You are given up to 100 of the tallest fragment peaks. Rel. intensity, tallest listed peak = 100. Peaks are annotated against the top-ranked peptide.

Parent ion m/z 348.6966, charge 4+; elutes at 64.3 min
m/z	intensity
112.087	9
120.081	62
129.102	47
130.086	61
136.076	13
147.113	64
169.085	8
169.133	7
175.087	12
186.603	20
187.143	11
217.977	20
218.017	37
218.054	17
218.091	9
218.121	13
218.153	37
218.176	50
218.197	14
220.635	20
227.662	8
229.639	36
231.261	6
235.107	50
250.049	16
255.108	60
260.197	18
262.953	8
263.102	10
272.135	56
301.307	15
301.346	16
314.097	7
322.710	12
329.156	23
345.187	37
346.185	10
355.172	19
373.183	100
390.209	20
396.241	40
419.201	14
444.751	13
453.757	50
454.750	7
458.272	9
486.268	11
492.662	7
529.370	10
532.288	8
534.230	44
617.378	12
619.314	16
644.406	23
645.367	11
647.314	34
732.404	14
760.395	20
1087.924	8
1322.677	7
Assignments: 147.113 (y1), 260.197 (y2), 187.143 (y3^2+), 644.406 (y5), 322.710 (y5^2+), 396.241 (y6^2+), 453.757 (y7^2+), 272.135 (b2), 373.183 (b3), 486.268 (b4), 129.102 (y1-18), 130.086 (y1-17), 444.751 (y7-18^2+), 255.108 (b2-17), 355.172 (b3-18), 345.187 (a3), 458.272 (a4), 235.107 (int(DF-28)), 263.102 (int(DF)), 419.201 (int(FDR)), 532.288 (int(FDRI)), 534.230 (int(DFDR)), 112.087 (imm R-17), 120.081 (imm F)
Leading candidate: DRTIDFDRIIK, probability 99%
Modified residues: none | Calculated mass: 1390.7569 Da | Mass error: +0.3 ppm | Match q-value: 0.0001 | Neutral mass: 1390.757 Da

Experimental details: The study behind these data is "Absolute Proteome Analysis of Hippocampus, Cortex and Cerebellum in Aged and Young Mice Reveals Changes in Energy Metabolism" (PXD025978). Sample origin: Mus musculus. Recorded for this sample: strain: C57BL/10J; extract: SDS lysate, MED FASP LysC and trypsin digest. Proteins were cut into peptides with trypsin. Acquisition details: instrument Q Exactive HF, fragmentation HCD.